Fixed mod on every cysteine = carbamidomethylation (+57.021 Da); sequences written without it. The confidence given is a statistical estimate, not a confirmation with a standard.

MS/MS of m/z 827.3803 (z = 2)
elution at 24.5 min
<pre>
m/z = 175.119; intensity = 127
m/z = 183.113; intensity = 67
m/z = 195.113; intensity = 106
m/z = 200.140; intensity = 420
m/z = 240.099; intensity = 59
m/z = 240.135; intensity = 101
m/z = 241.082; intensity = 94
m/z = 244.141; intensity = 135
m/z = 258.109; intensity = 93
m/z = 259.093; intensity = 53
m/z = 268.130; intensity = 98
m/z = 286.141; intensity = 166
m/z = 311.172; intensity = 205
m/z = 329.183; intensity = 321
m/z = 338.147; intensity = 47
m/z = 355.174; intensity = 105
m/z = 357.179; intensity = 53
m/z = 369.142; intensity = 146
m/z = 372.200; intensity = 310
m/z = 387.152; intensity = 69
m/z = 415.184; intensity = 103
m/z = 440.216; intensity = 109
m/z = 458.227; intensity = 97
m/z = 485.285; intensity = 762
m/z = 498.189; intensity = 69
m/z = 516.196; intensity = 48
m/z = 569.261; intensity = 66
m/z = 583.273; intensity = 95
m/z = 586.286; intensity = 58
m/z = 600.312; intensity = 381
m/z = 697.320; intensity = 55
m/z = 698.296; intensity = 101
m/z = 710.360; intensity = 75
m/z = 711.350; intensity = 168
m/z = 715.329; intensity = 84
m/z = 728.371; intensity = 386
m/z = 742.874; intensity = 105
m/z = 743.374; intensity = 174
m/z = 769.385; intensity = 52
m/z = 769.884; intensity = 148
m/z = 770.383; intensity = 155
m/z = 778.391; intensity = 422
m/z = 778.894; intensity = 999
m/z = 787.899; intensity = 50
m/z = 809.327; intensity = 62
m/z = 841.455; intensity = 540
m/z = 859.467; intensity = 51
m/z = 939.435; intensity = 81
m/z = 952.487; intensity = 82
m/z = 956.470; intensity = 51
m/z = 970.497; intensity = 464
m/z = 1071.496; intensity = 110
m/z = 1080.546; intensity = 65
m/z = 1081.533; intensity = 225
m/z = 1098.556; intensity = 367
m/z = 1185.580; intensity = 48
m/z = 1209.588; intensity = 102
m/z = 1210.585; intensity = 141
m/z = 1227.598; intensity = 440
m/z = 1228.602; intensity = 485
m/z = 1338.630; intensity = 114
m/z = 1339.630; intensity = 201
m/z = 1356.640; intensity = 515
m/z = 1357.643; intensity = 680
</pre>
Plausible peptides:
#1 AKEEQELQDIQS[Phospho]R - 99%
Modifications: phosphorylation on S12; Formula: C64H109N20O29P; Precursor error: +3.2 ppm; Bonds covered: 8 of 12; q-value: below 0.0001; Protein match: Neuronal membrane glycoprotein M6-b (Gpm6b, P35803); Position in protein: 307-319; Organism: Mus musculus
Assigned peaks:
- y1, 175.119
- b2-NH3, 183.113
- b2, 200.140
- internal EQ-H2O, 240.099
- internal EE-H2O, 241.082
- y2-H3PO4, 244.141
- internal EQ, 258.109
- internal EE, 259.093
- b3-H2O, 311.172
- b3, 329.183
- internal LQD, 357.179
- internal EEQ-H2O, 369.142
- y3-H3PO4, 372.200
- internal EEQ, 387.152
- b4-H2O, 440.216
- b4, 458.227
- y4-H3PO4, 485.285
- internal EEQE, 516.196
- b5-NH3, 569.261
- b5, 586.286
- y5-H3PO4, 600.312
- b6-H2O, 697.320
- y5, 698.296
- b6, 715.329
- y6-H3PO4, 728.371
- y12-H3PO4++, 742.874
- y12-H3PO4++ 13C, 743.374
- p-H3PO4++, 778.391
- y6-NH3, 809.327
- y7-H3PO4, 841.455
- y7, 939.435
- b8, 956.470
- y8-H3PO4, 970.497
- b9, 1071.496
- y9-H3PO4, 1098.556
- y10-H3PO4, 1227.598
- y10-H3PO4 13C, 1228.602
- y11-H3PO4, 1356.640
- y11-H3PO4 13C, 1357.643

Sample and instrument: The sample analysed here came from Mus musculus. Sample details: strain: C57; material: sensorimotor cortex homogenate; treatment: monomeric alpha-synuclein (control); time: 3 months post-injection; extract: phosphopeptide enrichment (PolyMAC). Protein cleavage by trypsin. Instrument: Orbitrap Fusion Lumos; fragmentation: HCD.